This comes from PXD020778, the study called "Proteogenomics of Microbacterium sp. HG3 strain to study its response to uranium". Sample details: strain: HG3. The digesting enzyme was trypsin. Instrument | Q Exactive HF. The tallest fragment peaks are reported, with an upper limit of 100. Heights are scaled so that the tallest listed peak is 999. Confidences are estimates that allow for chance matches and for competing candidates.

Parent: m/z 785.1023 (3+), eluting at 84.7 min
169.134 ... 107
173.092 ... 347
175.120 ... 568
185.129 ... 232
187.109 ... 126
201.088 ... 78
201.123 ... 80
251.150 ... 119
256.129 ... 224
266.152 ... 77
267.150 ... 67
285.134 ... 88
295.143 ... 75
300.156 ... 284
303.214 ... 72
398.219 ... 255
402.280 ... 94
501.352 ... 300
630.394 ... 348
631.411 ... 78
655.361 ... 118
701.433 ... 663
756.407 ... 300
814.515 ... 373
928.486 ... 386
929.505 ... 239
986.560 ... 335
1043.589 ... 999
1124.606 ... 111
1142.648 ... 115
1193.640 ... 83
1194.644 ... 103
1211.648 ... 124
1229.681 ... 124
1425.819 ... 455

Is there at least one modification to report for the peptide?
No, there is none to report.

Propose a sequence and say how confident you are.
  ATTGSLFHLPVSVGGDLAEVVKR	99%

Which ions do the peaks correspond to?
b2	173.092
y1	175.120
LA internal	185.129
VS internal	187.109
AE internal	201.088
SL internal	201.123
HL internal	251.150
b3-H2O	256.129
FH internal	285.134
DLA internal	300.156
y2	303.214
LFH internal	398.219
y3	402.280
y4	501.352
y5	630.394
y6	701.433
y7	814.515
b9	928.486
y9	986.560
y10	1043.589
b11	1124.606
y11	1142.648
b12-H2O	1193.640
b12-H2O+i	1194.644
b12	1211.648
y12	1229.681
y14	1425.819